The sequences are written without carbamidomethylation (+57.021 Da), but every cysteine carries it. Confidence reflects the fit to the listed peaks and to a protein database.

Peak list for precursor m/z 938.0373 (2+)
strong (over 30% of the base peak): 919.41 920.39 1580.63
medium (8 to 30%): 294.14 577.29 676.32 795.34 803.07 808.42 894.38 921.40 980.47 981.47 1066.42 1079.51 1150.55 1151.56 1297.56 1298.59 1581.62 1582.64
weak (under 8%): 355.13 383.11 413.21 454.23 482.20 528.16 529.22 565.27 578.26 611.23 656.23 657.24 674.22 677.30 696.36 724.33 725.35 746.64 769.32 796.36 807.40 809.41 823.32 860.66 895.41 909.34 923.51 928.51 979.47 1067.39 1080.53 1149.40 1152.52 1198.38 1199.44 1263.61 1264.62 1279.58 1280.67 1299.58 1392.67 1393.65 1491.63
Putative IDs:
#1 [Delta:H(2)C(2)]-WLSAKLGPTVASRHVAR (confidence 40%)
Fragment annotation: b3 at 413.21, y4 at 482.20, y13(2+) at 696.36, y7 at 796.36, y9-NH3 at 979.47, b9 at 980.47, b9 M+1 at 981.47, b10 at 1079.51, b10 M+1 at 1080.53, y11 or b11 at 1150.55, y12 at 1263.61, y12 M+1 at 1264.62

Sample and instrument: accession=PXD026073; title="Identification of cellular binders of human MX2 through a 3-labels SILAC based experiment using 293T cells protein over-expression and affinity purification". In terms of species, the sample is from Homo sapiens. Recorded for this sample: strain: 293T; material: cell lysate; extract: streptavidin affinity purification. Protease for the digest: trypsin. These spectra were measured on LTQ Orbitrap Velos. Fragment masses are of low resolution, good to about 0.5 m/z.